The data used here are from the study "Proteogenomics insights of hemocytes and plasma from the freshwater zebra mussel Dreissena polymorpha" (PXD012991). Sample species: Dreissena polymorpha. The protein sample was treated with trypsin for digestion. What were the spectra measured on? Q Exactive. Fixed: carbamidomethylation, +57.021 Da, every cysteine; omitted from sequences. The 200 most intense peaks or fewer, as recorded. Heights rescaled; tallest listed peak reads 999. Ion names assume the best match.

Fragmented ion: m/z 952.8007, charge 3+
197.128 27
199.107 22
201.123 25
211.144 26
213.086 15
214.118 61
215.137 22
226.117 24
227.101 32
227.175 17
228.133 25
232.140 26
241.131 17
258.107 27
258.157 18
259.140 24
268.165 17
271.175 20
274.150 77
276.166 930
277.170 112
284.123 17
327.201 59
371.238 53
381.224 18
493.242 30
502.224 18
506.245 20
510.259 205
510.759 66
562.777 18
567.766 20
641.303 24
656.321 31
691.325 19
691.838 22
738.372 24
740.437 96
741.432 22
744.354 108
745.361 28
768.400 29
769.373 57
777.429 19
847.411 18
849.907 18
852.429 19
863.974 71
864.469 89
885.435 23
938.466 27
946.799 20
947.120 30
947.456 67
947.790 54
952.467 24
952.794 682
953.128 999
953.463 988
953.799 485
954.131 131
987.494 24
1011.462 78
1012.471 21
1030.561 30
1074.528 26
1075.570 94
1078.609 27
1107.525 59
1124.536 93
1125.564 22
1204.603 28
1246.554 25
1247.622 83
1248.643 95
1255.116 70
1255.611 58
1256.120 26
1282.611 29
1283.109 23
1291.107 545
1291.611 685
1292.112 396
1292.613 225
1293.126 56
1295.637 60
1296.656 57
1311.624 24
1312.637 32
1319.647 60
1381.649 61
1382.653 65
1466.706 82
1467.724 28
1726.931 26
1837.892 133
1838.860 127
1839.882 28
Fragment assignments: 276.17 y2 +TR, 274.15 y4(2+) +RD, 567.77 y9(2+), 738.37 y12(2+) +VLE, 987.49 y16(2+), 381.22 b3 +(-17.03)-QLR, 510.26 b4 +E, 641.30 b5 +M, 769.37 b6 +Q, 1011.46 b8 +NQ, 506.25 b8(2+), 1124.54 b9 +L, 562.78 b9(2+), 1381.65 b11 +QE, 691.33 b11(2+), 1837.89 b15, 1291.11 b21(2+), 258.16 y2-H2O, 259.14 y2-NH3, 1246.55 y10-NH3, 493.24 b4-NH3, 1107.53 b9-NH3, 1282.61 b21-NH3(2+), 197.13 a2, 946.80 precursor-H2O(3+), 947.12 precursor-NH3(3+), 952.79 precursor(3+), 258.11 internal QE, 502.22 internal TERD, 277.17 y2+i, 947.46 precursor-NH3(3+)+i, 947.79 precursor-NH3(3+)+2i, 953.13 precursor(3+)+i, 953.46 precursor(3+)+2i, 953.80 precursor(3+)+3i, 1012.47 b8+i, 1283.11 b21-NH3(2+)+i, 1291.61 b21(2+)+i, 1292.11 b21(2+)+2i, 1292.61 b21(2+)+3i, 1382.65 b11+i
Best match: (-17.03)-QLREMQNQLQEVLEDLETERDTR
Estimated confidence: 99%
Mods: cyclisation to pyroglutamate on the N-terminus
Chemical formula: C117H194N36O45S
Mass error: +2.9 ppm
Share of listed intensity explained: 75%
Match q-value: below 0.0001
Protein match: Myosin motor domain-containing protein (DPMN_026642, A0A9D4RDQ0)
Protein positions: 1005-1027
Measured neutral mass: 2855.380 Da
Stretches of unproven order: Q1-R3, Q10-E11, V12-E14, L16-E19, R20-D21, T22-R23